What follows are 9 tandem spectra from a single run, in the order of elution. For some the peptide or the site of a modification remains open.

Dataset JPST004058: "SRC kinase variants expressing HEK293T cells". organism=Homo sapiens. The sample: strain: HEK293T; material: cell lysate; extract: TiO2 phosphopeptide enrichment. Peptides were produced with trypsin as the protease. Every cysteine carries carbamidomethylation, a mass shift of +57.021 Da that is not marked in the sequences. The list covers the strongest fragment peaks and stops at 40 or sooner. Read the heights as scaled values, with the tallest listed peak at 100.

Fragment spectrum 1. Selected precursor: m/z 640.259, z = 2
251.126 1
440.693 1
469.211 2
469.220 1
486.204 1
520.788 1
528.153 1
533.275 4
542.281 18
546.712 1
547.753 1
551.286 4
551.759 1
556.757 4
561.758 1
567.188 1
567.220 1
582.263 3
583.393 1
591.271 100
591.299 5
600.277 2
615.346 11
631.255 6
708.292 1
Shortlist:
1) SS(ph)RSS(ph)PELTR (0.20)
2) SSRS(ph)S(ph)PELTR (0.15)
3) S(ph)SRSS(ph)PELTR (0.15)
Annotated peaks, assuming the first:
ion	m/z
y5	615.346
y9-H3PO4²⁺	547.753
b5-H3PO4	567.188
precursor-H3PO4²⁺	591.271
precursor-H2O²⁺	631.255

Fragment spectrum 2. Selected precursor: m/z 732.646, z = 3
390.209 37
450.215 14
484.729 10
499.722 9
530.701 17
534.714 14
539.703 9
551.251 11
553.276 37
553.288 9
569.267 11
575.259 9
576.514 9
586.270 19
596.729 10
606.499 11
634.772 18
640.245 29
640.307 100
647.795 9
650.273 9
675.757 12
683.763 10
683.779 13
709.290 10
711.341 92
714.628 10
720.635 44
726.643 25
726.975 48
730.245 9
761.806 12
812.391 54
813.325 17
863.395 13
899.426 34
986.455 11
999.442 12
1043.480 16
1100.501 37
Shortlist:
1) EDKS(ph)PETGTAGGSSTASYSAGR (0.90)
2) EDKSPET(ph)GTAGGSSTASYSAGR (0.05)
Bonds covered: 10 of 21 | Species: Homo sapiens | Order taken from the database: E1-T9, S19-R22
Annotated peaks, assuming the first:
ion	m/z
y4	390.209
y5	553.276
y6	640.307
y7	711.341
y8	812.391
y9	899.426
y9²⁺	450.215
y10	986.455
y11	1043.480
y12	1100.501
y13²⁺	586.270
y10-H2O²⁺	484.729
y19-H3PO4²⁺	863.395
b10-H3PO4²⁺	499.722
b10-H2O²⁺	539.703
b12-H2O²⁺	596.729
b13-H2O²⁺	640.245
b14-H2O²⁺	683.763
b17-H2O²⁺	813.325
precursor-H2O³⁺	726.643
precursor-NH3³⁺	726.975

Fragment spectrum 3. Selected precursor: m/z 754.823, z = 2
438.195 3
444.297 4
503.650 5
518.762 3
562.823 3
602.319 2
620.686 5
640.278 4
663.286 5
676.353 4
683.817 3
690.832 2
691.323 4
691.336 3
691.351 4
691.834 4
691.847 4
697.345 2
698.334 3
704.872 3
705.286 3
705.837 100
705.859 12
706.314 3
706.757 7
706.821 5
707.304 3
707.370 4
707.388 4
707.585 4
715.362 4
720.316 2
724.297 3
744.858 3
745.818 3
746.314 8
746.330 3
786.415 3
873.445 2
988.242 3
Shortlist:
1) TESGYGSESS(ph)LRR (0.40)
2) TESGYGSES(ph)SLRR (0.40)
Species: Homo sapiens
Annotated peaks, assuming the first:
ion	m/z
y3	444.297
y5	698.334
y8-H3PO4	873.445
y9-H3PO4²⁺	518.762
precursor-H3PO4²⁺	705.837
precursor-H2O²⁺	745.818
precursor-NH3²⁺	746.314

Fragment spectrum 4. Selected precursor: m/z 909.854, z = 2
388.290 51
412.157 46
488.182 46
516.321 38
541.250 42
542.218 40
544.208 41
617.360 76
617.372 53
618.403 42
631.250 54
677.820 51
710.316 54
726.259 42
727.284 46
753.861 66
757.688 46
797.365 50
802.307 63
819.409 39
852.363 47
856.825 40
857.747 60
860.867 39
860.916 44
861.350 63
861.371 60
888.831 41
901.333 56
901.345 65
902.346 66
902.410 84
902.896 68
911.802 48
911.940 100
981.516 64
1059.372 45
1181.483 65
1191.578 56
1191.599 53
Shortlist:
1) RNSNS(ph)PPS(ph)PSSMNQR (0.40)
2) RNS(ph)NSPPS(ph)PSSMNQR (0.05)
3) RNSNS(ph)PPSPSS(ph)MNQR (0.05)
Annotated peaks, assuming the first:
ion	m/z
y9²⁺	542.218
b5-H3PO4	541.250
b8-H3PO4	902.346
precursor-H3PO4²⁺	860.867
precursor-NH3²⁺	901.345
precursor-H3PO4²⁺ iso1	861.371

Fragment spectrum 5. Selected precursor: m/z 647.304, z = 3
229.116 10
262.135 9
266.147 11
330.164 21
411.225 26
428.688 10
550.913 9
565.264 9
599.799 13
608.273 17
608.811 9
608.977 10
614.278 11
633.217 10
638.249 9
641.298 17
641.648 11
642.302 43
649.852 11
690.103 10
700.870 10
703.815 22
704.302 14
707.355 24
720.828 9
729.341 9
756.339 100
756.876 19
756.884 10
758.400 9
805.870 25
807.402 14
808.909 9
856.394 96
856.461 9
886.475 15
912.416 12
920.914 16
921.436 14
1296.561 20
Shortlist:
1) VETVSQPSES(ph)PKDTIDK (0.70)
2) VETVSQPSESPKDT(ph)IDK (0.10)
3) VETVSQPS(ph)ESPKDTIDK (0.05)
Species: Homo sapiens
Annotated peaks, assuming the first:
ion	m/z
y2	262.135
y11	1296.561
y13²⁺	756.339
y14²⁺	805.870
y15²⁺	856.394
y16²⁺	920.914
y16³⁺	614.278
b2	229.116
b3	330.164
y11-H3PO4²⁺	599.799
y12-H2O²⁺	703.815
y12-NH3²⁺	704.302
y13-H3PO4²⁺	707.355
y14-H3PO4²⁺	756.884
y15-H3PO4²⁺	807.402
y16-NH3²⁺	912.416
b4-H2O	411.225
precursor-H2O³⁺	641.298

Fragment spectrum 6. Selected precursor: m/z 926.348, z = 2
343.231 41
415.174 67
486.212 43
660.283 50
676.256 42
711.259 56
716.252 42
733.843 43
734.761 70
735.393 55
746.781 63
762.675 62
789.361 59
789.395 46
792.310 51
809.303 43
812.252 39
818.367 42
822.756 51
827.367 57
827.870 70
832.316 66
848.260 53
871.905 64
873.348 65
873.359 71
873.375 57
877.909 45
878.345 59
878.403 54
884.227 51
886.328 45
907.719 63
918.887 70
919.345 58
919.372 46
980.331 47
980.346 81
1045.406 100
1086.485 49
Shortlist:
1) MGGGGAMNMGDPY(ph)GSGGQK (0.85)
Bonds covered: 6 of 18 | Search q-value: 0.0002 | Species: Homo sapiens | Order taken from the database: M1-G2, M7-N8, G10-D11, P12-K19
Annotated peaks:
ion	m/z
y8	873.348
y10	1045.406
y13²⁺	711.259
y14²⁺	746.781
y17²⁺	832.316
b8	676.256

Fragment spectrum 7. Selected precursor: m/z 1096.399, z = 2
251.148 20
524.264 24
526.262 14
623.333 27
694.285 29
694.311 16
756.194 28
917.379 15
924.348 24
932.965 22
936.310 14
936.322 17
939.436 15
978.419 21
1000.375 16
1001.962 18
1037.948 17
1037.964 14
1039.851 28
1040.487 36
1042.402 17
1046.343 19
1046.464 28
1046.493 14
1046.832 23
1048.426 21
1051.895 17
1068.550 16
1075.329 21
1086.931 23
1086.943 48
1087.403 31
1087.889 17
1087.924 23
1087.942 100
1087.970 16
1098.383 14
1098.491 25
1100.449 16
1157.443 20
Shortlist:
1) LHCIVTY(ph)CEY(ph)CQEEK (0.80)
2) LHCIVT(ph)YCEY(ph)CQEEK (0.10)
Species: Homo sapiens
Annotated peaks, assuming the first:
ion	m/z
y6	936.322
y14²⁺	1039.851
b2	251.148
b4	524.264
b5	623.333
precursor-H2O²⁺	1087.403
precursor-NH3²⁺	1087.889

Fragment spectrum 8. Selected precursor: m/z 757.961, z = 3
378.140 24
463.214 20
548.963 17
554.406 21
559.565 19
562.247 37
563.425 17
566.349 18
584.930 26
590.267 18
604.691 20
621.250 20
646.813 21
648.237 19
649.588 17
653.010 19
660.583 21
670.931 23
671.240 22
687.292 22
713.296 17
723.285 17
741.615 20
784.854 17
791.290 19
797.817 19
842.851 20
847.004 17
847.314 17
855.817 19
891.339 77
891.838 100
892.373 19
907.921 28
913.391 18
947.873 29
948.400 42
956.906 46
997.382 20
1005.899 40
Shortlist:
1) DFDIAEQNES(ph)SDEES(ph)LRK (0.35)
2) DFDIAEQNESS(ph)DEES(ph)LRK (0.30)
3) DFDIAEQNES(ph)S(ph)DEESLRK (0.20)
Species: Homo sapiens
Annotated peaks, assuming the first:
ion	m/z
y12²⁺	791.290
y13²⁺	855.817
y14²⁺	891.339
y15²⁺	947.873
b5	562.247
y10-H3PO4²⁺	621.250
y14²⁺ iso1	891.838

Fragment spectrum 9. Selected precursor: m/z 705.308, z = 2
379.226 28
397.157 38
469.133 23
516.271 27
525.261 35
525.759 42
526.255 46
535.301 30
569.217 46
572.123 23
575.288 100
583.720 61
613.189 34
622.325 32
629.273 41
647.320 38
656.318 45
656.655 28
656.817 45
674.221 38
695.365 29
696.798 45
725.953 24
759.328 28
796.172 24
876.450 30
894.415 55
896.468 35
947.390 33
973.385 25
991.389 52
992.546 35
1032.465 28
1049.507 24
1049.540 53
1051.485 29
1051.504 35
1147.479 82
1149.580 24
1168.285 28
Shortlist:
1) YVGVS(ph)SDSVGGFR (0.50)
2) YVGVSS(ph)DSVGGFR (0.40)
Species: Homo sapiens
Annotated peaks, assuming the first:
ion	m/z
y5	535.301
y6	622.325
y9	991.389
y11	1147.479
y9-H2O	973.385
y11-H3PO4	1049.507
y11-H3PO4²⁺	525.261
b6-H3PO4	575.288
precursor-H3PO4²⁺	656.318
precursor-NH3²⁺	696.798
int(VS(ph)SD)	469.133
y11-H3PO4²⁺ iso1	525.759
precursor-H3PO4²⁺ iso1	656.817